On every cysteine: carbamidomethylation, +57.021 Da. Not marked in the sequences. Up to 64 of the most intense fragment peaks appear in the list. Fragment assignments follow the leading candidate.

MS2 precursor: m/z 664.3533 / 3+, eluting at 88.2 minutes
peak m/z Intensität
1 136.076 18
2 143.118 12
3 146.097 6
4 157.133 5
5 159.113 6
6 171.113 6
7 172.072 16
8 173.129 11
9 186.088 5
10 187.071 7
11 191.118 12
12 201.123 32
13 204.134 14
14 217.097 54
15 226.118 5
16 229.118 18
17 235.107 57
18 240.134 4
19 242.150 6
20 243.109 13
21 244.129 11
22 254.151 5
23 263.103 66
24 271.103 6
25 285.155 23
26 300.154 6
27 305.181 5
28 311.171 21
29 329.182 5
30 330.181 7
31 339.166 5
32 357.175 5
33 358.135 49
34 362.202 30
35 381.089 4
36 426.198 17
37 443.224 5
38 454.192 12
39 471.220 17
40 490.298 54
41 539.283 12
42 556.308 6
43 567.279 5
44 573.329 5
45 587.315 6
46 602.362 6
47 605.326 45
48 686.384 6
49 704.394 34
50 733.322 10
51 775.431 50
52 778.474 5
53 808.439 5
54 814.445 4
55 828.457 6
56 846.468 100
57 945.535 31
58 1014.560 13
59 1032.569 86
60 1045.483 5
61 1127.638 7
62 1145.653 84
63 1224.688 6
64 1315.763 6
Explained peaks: y2 +GK at 204.134, y3 +T at 305.181, y4 +G at 362.202, y5 +K at 490.298, y6 +D at 605.326, y7 +V at 704.394, y8 +A at 775.431, y9 +A at 846.468, y10 +V at 945.535, y11 +S at 1032.569, y12 +L at 1145.653, y12++ at 573.329, y14 +GI at 1315.763, y17++ +DAN at 808.439, b2 +FD at 263.103, b7 at 733.322, y6-H2O at 587.315, y7-H2O at 686.384, y9-H2O at 828.457, y11-H2O at 1014.560, y12-H2O at 1127.638, a2 at 235.107, int GI-CO at 143.118, int GI at 171.113, int NG at 172.072, int LS-CO at 173.129, int AN at 186.088, int DA at 187.071, int LS at 201.123, int DI at 229.118, int VAA at 242.150, int ANG at 243.109, int DK at 244.129, int NGI at 285.155, int IDA at 300.154, int SVAA at 329.182, int AAVD at 357.175, int DANG at 358.135
Top candidate: FDIDANGILSVAAVDKGTGK, almost certain
PTMs: none
Monoisotopic mass: 1990.0371 Da
Error: +0.5 ppm
Bonds covered: 15 of 19
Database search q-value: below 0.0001
Protein's organism: Cajanus cajan
Order taken from the database: F1-D2, D4-N6, G19-K20

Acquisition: Sampled organism(s): Cajanus cajan. Sample conditions: material: leaf. The peptides come from proteins digested with trypsin. The mass spectrometer used for acquisition was Q Exactive HF.